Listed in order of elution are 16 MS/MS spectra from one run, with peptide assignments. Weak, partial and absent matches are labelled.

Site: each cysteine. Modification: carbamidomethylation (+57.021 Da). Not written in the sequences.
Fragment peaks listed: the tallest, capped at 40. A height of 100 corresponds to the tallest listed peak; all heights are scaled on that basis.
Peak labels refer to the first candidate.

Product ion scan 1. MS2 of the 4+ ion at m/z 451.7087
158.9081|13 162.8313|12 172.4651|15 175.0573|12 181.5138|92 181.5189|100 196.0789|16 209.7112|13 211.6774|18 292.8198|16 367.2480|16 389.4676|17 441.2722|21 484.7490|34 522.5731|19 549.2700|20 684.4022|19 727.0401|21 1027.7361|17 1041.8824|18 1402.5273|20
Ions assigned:
mz,ion
484.7490,y9^2
549.2700,y10^2 +E
First choice: TTM[Oxidation]EEVEGARDDHVAK - about even, 60%; another sequence or form - about even, 40%

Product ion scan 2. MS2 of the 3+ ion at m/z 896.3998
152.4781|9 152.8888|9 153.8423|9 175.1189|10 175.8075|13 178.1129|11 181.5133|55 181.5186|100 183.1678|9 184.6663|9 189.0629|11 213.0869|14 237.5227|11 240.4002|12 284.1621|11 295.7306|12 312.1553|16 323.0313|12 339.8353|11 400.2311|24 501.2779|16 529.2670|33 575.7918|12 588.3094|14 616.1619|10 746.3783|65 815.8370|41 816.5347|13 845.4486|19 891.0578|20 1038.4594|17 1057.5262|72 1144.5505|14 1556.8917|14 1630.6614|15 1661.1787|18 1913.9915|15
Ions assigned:
mz,ion
175.1189,y1 +R
400.2311,y3 +PQ
501.2779,y4 +T
588.3094,y5 +S
746.3783,y7 +GT
845.4486,y8 +V
1057.5262,y10 +PD
529.2670,y10^2
1144.5505,y11 +S
1630.6614,b20
1038.4594,b13-H2O
312.1553,internal PDV
First choice: QVGGGGGSGPNSTGGDGSNSPDVGTSTPQR - highly likely, 90%
Mass error: -1.5 ppm | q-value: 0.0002 | Taxon: Chlamydomonas reinhardtii | Residues whose order the peaks leave open: Q1-N19, P21-D22, G24-T25, P28-Q29

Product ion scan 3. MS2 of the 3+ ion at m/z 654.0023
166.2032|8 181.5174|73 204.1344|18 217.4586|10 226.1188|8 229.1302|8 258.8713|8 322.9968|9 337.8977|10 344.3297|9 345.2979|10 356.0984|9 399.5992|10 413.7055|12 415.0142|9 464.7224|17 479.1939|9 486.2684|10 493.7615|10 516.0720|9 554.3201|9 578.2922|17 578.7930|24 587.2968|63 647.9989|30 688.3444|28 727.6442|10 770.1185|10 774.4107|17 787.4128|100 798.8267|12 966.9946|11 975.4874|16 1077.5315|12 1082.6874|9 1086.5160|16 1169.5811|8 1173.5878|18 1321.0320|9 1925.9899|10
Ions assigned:
mz,ion
204.1344,y2 +GK
774.4107,y7
975.4874,y10 +GGS
1173.5878,y12 +PT
587.2968,y12^2
486.2684,b5
688.3444,b7 +MA
787.4128,b8 +V
578.2922,y12-H2O^2
647.9989,prec-H2O^3
578.7930,y12-H2O^2 M+1
First choice: KSGVNMAVPTGGSQSNIQGK - highly likely, 90%
Mass error: +0.4 ppm | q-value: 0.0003 | Taxon: Chlamydomonas reinhardtii | Residues whose order the peaks leave open: K1-N5, M6-A7, P9-T10, G11-S13, Q14-Q18, G19-K20

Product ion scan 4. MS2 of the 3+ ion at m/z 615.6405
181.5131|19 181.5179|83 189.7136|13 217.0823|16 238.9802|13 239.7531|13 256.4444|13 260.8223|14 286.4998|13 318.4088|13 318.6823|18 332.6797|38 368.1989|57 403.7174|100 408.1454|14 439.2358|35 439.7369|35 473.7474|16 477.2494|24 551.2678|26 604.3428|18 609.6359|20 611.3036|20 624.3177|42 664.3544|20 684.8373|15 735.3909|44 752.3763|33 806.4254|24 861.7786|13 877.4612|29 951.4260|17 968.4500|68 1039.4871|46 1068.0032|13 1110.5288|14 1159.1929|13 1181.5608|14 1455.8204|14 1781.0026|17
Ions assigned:
mz,ion
477.2494,y4
624.3177,y5 +F
752.3763,y6 +Q
968.4500,y8 +SE
1039.4871,y9 +A
1110.5288,y10 +A
1181.5608,y11 +A
551.2678,b5
664.3544,b6 +I
332.6797,b6^2
735.3909,b7 +A
368.1989,b7^2
806.4254,b8 +A
403.7174,b8^2
877.4612,b9 +A
439.2358,b9^2
611.3036,b12^2 +SEQ
684.8373,b13^2 +F
951.4260,y8-NH3
473.7474,b10-H2O^2
609.6359,prec-H2O^3
217.0823,internal SE
439.7369,b9^2 M+1
First choice: HRDAAIAAASEQFAMQK - almost certain, 99%
Mass error: -0.1 ppm | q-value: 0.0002 | Residues whose order the peaks leave open: H1-A5, S10-E11, A14-K17

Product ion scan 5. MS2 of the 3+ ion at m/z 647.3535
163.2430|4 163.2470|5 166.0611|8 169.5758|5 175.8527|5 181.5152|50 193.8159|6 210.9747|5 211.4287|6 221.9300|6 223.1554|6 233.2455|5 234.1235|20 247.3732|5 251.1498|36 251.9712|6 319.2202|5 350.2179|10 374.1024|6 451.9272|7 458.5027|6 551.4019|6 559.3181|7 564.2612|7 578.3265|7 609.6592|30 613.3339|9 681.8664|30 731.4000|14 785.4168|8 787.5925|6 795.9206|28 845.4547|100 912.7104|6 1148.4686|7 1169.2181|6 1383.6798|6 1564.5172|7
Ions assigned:
mz,ion
559.3181,y5
785.4168,y7 +PE
613.3339,y11^2
681.8664,y12^2 +H
731.4000,y13^2 +V
795.9206,y14^2 +E
845.4547,y15^2 +V
609.6592,y16^3 +H
251.1498,b2 +LH
350.2179,b3 +V
578.3265,b5 +EV
223.1554,a2
First choice: LHVEVHGNRIPEELAAR - highly likely, 90%
Mass error: -0.1 ppm | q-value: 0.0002 | Taxon: Chlamydomonas reinhardtii | Residues whose order the peaks leave open: G7-I10, P11-E12, E13-R17

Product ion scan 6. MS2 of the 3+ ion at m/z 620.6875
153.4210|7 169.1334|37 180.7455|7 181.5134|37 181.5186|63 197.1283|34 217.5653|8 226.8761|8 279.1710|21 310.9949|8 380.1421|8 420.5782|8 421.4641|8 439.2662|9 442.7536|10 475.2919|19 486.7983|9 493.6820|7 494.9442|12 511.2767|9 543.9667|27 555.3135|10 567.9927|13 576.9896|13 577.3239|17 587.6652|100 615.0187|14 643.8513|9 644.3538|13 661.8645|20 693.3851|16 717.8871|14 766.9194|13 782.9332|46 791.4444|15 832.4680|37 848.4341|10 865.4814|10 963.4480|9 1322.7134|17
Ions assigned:
mz,ion
279.1710,y2 +FL
475.2919,y4 +PV
442.7536,y8^2
1322.7134,y13
661.8645,y13^2
782.9332,y16^2 +GGK
832.4680,y17^2 +V
555.3135,y17^3
587.6652,y18^3 +P
197.1283,b2 +VP
693.3851,b15^2
791.4444,b17^2 +PV
169.1334,a2
615.0187,prec-NH3^3
439.2662,internal PVGGK
First choice: VPVGGKPGNLGHGSKPVFL - highly likely, 90%
Mass error: -0.6 ppm | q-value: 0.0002 | Taxon: Chlamydomonas reinhardtii | Residues whose order the peaks leave open: G4-K6, P7-G11, H12-K15, P16-V17, F18-L19

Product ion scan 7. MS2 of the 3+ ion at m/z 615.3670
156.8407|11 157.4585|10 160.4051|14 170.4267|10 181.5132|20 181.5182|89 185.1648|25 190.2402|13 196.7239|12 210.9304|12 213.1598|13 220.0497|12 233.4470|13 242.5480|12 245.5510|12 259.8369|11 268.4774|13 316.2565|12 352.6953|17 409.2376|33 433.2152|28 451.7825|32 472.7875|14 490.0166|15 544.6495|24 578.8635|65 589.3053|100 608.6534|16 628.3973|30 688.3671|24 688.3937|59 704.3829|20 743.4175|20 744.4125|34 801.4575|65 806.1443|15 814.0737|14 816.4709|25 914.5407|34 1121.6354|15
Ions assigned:
mz,ion
433.2152,y5
589.3053,y7 +GV
688.3671,y8 +V
801.4575,y9 +L
914.5407,y10 +L
688.3937,y15^2
816.4709,y17^2 +KQ
544.6495,y17^3
213.1598,b2 +VL
409.2376,b8^2
578.8635,b11^2 +LLL
628.3973,b12^2 +V
743.4175,y16-H2O^2
185.1648,a2
First choice: VLKQPGGHLLLVGVGGSGR - highly likely, 90%
Mass error: -0.0 ppm | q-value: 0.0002 | Taxon: Chlamydomonas reinhardtii | Residues whose order the peaks leave open: V1-L2, K3-Q4, P5-H8, G13-V14, G15-R19

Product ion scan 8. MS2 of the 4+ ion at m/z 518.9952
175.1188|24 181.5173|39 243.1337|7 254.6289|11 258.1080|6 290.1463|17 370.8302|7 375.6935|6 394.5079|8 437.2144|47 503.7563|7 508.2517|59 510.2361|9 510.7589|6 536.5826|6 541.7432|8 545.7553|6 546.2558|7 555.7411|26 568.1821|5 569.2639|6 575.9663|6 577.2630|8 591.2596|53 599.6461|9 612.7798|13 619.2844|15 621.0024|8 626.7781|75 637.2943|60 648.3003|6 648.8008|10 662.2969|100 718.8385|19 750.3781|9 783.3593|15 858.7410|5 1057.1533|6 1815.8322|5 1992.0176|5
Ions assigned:
mz,ion
175.1188,y1 +R
290.1463,y2 +D
437.2144,y3 +F
637.2943,y5 +EA
750.3781,y6 +L
375.6935,y6^2
258.1080,b3 +AAD
508.2517,b5 +LH
254.6289,b5^2
555.7411,b10^2
370.8302,b10^3
591.2596,b11^2 +A
394.5079,b11^3
626.7781,b12^2 +A
662.2969,b13^2 +A
718.8385,b14^2 +L
783.3593,b15^2 +E
546.2558,b16^3 +A
619.2844,y5-H2O
243.1337,internal LE
First choice: AADLHNRGDCAAALEAFDR - almost certain, 99%
Mass error: +1.1 ppm | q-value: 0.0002 | Taxon: Chlamydomonas reinhardtii | Residues whose order the peaks leave open: A1-D3, L4-H5, N6-C10

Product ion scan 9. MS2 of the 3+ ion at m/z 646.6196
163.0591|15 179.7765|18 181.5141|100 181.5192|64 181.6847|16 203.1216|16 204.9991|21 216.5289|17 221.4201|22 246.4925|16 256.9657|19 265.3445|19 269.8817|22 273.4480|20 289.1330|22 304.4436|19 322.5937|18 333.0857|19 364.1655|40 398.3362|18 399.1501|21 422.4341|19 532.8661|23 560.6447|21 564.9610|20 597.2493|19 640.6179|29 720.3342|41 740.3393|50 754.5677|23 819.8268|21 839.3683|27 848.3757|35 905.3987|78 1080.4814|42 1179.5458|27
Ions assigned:
mz,ion
364.1655,y3 +GCK
720.3342,y6 +DQL
1080.4814,y9 +SLC
1179.5458,y10 +V
740.3393,y12^2 +YH
848.3757,y14^2 +DT
905.3987,y15^2 +N
289.1330,y2-H2O
839.3683,y14-H2O^2
640.6179,prec-H2O^3
First choice: GANDTYHVSLCDQLGCK - highly likely, 90%
Mass error: -1.9 ppm | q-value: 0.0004 | Taxon: Chlamydomonas reinhardtii | Residues whose order the peaks leave open: G1-A2, D4-T5, Y6-H7, S9-C11, D12-L14, G15-K17

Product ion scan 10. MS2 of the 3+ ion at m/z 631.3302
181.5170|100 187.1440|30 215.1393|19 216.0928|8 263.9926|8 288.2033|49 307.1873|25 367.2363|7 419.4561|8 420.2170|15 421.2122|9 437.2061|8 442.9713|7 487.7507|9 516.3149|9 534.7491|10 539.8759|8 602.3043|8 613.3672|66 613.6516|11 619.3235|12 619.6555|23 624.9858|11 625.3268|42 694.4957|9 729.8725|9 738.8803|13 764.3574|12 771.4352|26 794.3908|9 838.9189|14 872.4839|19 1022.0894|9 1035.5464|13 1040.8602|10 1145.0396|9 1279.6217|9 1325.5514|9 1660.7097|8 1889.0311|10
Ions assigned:
mz,ion
288.2033,y2 +LR
516.3149,y4 +ID
613.3672,y5 +P
307.1873,y5^2
771.4352,y7 +GT
872.4839,y8 +T
1035.5464,y9 +Y
1279.6217,b11
420.2170,b7-H2O^2
625.3268,prec-H2O^3
First choice: QTEQKEIYTGTPIDLR - highly likely, 90%
Mass error: +0.0 ppm | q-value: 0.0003 | Residues whose order the peaks leave open: Q1-I7, G10-T11, I13-D14, L15-R16

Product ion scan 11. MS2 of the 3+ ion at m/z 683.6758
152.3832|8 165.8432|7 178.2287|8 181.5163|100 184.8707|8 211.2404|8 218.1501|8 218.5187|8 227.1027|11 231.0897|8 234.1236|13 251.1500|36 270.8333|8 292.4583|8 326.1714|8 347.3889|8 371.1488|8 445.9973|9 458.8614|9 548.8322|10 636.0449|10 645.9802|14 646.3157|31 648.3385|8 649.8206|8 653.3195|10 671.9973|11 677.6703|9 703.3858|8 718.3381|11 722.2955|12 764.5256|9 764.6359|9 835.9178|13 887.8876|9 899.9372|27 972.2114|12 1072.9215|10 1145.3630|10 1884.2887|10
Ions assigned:
mz,ion
218.1501,y2 +AK
899.9372,y15^2
645.9802,y16^3 +H
251.1500,b2 +LH
718.3381,b11^2
677.6703,prec-H2O^3
646.3157,y16^3 M+1
First choice: LHEEVREFYTMAPEVAK - about even, 60%; another sequence or form - about even, 40%

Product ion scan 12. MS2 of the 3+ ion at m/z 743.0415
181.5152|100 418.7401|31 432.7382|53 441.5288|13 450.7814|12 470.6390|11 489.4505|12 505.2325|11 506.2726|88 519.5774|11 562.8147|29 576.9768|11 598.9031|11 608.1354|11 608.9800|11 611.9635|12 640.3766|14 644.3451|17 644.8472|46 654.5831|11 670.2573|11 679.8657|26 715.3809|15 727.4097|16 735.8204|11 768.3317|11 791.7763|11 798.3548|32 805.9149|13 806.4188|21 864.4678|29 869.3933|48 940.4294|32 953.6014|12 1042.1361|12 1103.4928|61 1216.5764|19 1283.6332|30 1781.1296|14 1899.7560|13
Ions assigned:
mz,ion
798.3548,y6
869.3933,y7 +A
940.4294,y8 +A
1103.4928,y9 +Y
1216.5764,y10 +L
640.3766,b5
727.4097,b6 +S
864.4678,b7 +H
432.7382,b7^2
506.2726,b8^2 +F
562.8147,b9^2 +L
644.3451,b10^2 +Y
679.8657,b11^2 +A
715.3809,b12^2 +A
First choice: LRQIESHFLYAAYCNVSR - highly likely, 90%
Mass error: +1.0 ppm | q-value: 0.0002 | Taxon: Chlamydomonas reinhardtii | Residues whose order the peaks leave open: L1-E5, Y13-R18

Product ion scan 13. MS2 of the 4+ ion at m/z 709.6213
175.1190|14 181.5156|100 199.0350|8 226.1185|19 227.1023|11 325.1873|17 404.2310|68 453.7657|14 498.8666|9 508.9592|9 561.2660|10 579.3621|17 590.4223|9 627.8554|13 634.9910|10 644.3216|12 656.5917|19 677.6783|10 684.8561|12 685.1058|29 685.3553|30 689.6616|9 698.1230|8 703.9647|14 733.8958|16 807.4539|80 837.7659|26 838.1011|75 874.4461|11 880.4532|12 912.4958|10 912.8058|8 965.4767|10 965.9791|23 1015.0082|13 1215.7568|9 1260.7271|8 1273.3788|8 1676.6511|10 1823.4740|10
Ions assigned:
mz,ion
175.1190,y1 +R
579.3621,y4 +YLK
807.4539,y6 +PM
404.2310,y6^2
453.7657,y7^2 +V
627.8554,y10^2 +YGK
733.8958,y12^2 +PD
912.4958,y15^2 +TQK
837.7659,y20^3
880.4532,y21^3 +Q
912.8058,y22^3 +P
684.8561,y22^4
325.1873,b3 +VPQ
685.3553,b11^2
965.4767,b16^2
1015.0082,b17^2 +V
226.1185,internal PQ
227.1023,internal PE
561.2660,internal PDYGK
685.1058,y22^4 M+1
838.1011,y20^3 M+1
First choice: VPQPEFQWTQKPDYGKVPMYLKR - highly likely, 90%
Mass error: -0.6 ppm | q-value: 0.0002 | Taxon: Chlamydomonas reinhardtii | Residues whose order the peaks leave open: P4-W8, T9-K11, P12-D13, Y14-K16, P18-M19, Y20-K22

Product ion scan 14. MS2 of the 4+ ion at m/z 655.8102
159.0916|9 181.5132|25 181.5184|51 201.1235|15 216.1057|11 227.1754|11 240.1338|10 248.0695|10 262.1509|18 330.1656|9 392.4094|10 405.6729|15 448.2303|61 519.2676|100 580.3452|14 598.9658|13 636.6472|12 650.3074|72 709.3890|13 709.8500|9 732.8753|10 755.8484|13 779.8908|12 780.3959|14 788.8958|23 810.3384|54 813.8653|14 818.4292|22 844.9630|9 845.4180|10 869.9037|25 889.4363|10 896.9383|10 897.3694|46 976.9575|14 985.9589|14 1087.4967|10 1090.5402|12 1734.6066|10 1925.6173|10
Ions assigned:
mz,ion
262.1509,y2 +SR
448.2303,y3 +W
519.2676,y4 +A
650.3074,y5 +M
810.3384,y6 +C
405.6729,y6^2
897.3694,y7 +S
1090.5402,b9
788.8958,b13^2
985.9589,b16^2 +FSC
216.1057,y3-NH3^2
580.3452,b5-H2O
709.3890,b6-H2O
779.8908,b13-H2O^2
896.9383,b15-H2O^2
976.9575,b16-H2O^2
201.1235,a2
248.0695,internal SC
330.1656,internal IES
159.0916,immonium W
780.3959,b13-H2O^2 M+1
First choice: EVQKIESEFKTQEFSCMAWSR - highly likely, 90%
Mass error: +0.7 ppm | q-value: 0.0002 | Taxon: Chlamydomonas reinhardtii | Residues whose order the peaks leave open: E1-F9, K10-E13, S20-R21

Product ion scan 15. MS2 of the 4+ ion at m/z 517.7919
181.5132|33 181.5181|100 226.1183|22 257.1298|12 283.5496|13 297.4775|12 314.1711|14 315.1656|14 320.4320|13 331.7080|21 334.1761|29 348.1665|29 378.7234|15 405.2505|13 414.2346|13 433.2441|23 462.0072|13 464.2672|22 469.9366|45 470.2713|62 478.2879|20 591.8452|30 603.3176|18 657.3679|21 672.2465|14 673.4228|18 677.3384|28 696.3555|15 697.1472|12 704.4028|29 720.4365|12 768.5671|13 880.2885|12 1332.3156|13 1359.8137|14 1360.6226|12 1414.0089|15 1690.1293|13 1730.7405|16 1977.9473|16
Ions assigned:
mz,ion
657.3679,y6
378.7234,y7^2 +V
591.8452,y11^2
704.4028,y13^2 +PQ
469.9366,y13^3
334.1761,b3 +YGI
433.2441,b4 +V
405.2505,a4
314.1711,internal LEA
470.2713,y13^3 M+1
First choice: YGIVLDPQLEALVGTHSKK - highly likely, 90%
Mass error: +1.0 ppm | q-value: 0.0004 | Taxon: Chlamydomonas reinhardtii | Residues whose order the peaks leave open: Y1-I3, L5-D6, P7-Q8, L9-L12, G14-K19

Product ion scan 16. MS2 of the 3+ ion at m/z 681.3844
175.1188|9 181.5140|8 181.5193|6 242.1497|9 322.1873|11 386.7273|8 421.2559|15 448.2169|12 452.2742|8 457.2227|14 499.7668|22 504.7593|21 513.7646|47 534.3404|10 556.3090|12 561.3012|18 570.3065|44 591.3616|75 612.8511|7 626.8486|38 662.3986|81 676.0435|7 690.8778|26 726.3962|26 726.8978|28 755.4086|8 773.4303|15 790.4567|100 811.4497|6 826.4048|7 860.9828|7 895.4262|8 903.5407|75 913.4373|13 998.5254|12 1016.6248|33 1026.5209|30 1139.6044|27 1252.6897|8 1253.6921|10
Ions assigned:
mz,ion
175.1188,y1 +R
322.1873,y2 +F
421.2559,y3 +V
534.3404,y4 +L
591.3616,y5 +G
662.3986,y6 +A
790.4567,y7 +Q
903.5407,y8 +L
452.2742,y8^2
1016.6248,y9 +L
826.4048,b7
913.4373,b8 +S
457.2227,b8^2
1026.5209,b9 +I
513.7646,b9^2
1139.6044,b10 +L
570.3065,b10^2
1252.6897,b11 +L
626.8486,b11^2
690.8778,b12^2 +Q
726.3962,b13^2 +A
811.4497,b15^2 +GL
860.9828,b16^2 +V
773.4303,y7-NH3
895.4262,b8-H2O
448.2169,b8-H2O^2
504.7593,b9-H2O^2
561.3012,b10-H2O^2
998.5254,a9
242.1497,internal LQ
726.8978,b13^2 M+1
1253.6921,b11 M+1
First choice: RKPEEGESILLQAGLVFR - almost certain, 99%
Mass error: -0.3 ppm | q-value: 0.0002 | Taxon: Chlamydomonas reinhardtii | Residues whose order the peaks leave open: R1-E7

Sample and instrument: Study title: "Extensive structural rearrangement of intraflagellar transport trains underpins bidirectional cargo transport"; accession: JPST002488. organism=Chlamydomonas reinhardtii. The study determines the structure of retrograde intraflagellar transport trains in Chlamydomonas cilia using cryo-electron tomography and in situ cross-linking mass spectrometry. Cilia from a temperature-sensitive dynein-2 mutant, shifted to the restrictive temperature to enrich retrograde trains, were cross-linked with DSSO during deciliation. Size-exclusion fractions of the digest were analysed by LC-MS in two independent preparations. The sample: strain: CC-4422 (dhc1b-3, mt+); genotype: dhc1b-3 temperature-sensitive dynein-2 heavy chain mutant; material: cilia; treatment: 34 °C for 10 hours, in situ DSSO cross-linking; medium: Tris-acetate-phosphate (TAP); extract: DSSO cross-linked peptides, size exclusion chromatography fraction; fraction: SEC C4. For digestion, trypsin was used. The data come from Orbitrap Eclipse.